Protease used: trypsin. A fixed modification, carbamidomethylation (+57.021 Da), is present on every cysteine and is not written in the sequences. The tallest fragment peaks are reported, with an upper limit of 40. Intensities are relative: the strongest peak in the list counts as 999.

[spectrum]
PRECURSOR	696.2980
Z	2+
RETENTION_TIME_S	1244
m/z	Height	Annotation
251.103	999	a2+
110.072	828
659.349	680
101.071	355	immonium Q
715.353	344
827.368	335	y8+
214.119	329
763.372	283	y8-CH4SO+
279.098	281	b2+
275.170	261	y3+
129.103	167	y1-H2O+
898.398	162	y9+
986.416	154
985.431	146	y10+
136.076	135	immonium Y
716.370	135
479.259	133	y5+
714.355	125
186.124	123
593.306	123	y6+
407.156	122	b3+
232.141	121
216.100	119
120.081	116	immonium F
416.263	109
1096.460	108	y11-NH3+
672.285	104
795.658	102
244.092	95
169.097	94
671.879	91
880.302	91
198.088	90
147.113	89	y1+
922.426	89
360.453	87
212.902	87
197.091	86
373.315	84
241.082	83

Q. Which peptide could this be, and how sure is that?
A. DYQSASM(ox)NGFGAK [very high]

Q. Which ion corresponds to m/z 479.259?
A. m/z: 479.259 | Ion: y5+ | Description: the last 5 residues (GFGAK), charge 1+

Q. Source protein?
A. Outer membrane protein (C2842_01315, A0AAC8N1D3, Helicobacter pylori), residues 315 to 327 (shared; other genes: 29).

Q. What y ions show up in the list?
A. y1, y3, y5, y6, y8, y9 and y10.